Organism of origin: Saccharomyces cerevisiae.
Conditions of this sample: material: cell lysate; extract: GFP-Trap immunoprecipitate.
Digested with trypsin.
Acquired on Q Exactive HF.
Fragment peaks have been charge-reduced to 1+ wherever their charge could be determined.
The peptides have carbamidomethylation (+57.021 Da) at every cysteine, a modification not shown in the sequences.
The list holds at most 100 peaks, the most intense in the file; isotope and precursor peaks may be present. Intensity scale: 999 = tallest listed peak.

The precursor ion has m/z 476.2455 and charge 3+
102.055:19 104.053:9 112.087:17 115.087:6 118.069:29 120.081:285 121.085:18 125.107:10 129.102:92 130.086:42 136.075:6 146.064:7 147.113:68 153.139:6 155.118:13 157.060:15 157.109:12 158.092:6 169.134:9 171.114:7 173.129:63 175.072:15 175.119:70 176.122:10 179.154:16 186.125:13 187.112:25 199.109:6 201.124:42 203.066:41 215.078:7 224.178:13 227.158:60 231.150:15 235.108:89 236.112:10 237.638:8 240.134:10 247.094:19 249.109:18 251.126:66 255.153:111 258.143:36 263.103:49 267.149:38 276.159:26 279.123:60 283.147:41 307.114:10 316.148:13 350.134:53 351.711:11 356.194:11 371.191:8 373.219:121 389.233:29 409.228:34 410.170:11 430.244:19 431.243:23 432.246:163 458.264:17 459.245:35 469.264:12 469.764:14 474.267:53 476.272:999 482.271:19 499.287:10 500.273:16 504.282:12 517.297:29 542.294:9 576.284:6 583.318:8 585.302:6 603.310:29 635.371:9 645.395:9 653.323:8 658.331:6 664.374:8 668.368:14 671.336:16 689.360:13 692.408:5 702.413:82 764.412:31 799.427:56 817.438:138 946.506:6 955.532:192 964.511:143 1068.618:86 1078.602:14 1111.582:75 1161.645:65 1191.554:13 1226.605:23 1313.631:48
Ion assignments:
Imm-E 102.055
Imm-F 120.081
Imm-F iso1 121.085
y1-H2O 129.102
y1-NH3 130.086
y1 147.113
a2 173.129
b2 201.124
y2-H2O 258.143
y2 276.159
b3 316.148
internal SDF 350.134
y6++ 351.711
internal QLE 371.191
y3 389.233
y7++ 409.228
internal DFF 410.170
y4-H2O 499.287
y4-NH3 500.273
y4 517.297
b10++ 576.284
y5 645.395
y6 702.413
y7-H2O 799.427
y7 817.438
y8-H2O 946.506
y8 964.511
y9 1111.582
y10 1226.605
y11 1313.631
ID: LSDFFDGKQLEK - almost certain
Formula: C65H99N15O21
Precursor mass error: +0.5 ppm
Explained intensity: 33%
Bond coverage: 11 of 11
Precursor neutral mass: 1425.715 Da
Peptide ends: one end was not made by the enzyme